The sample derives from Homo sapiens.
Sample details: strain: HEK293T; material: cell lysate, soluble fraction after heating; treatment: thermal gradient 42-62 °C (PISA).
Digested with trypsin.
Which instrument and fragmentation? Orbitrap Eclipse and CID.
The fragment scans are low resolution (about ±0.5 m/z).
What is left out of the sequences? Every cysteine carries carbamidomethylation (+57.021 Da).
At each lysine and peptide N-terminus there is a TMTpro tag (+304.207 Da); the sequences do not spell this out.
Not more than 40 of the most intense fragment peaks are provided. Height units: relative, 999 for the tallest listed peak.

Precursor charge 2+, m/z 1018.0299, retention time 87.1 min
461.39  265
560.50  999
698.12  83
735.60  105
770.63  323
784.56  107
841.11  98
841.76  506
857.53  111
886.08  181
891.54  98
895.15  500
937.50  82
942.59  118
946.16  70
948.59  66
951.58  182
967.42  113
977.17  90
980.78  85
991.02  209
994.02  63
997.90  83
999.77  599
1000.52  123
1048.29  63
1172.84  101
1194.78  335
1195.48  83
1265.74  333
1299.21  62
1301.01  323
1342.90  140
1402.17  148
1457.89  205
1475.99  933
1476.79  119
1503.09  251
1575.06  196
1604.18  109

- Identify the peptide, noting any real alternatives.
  {"GVVPLAGTDGETTTQGLD": 0.99}

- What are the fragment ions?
  735.60 -> y7, 1194.78 -> y12, 1265.74 -> y13 +A, 1475.99 -> y15 +PL, 1575.06 -> y16 +V, 461.39 -> b2 +GV, 560.50 -> b3 +V, 770.63 -> b5 +PL, 841.76 -> b6 +A, 999.77 -> b8 +GT, 1301.01 -> b11 +DGE, 1402.17 -> b12 +T, 1503.09 -> b13 +T, 1604.18 -> b14 +T, 1457.89 -> y15-H2O, 1476.79 -> y15 M+1

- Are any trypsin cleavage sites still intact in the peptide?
  None.

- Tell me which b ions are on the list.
  b2, b3, b5, b6, b8, b11, b12, b13 and b14.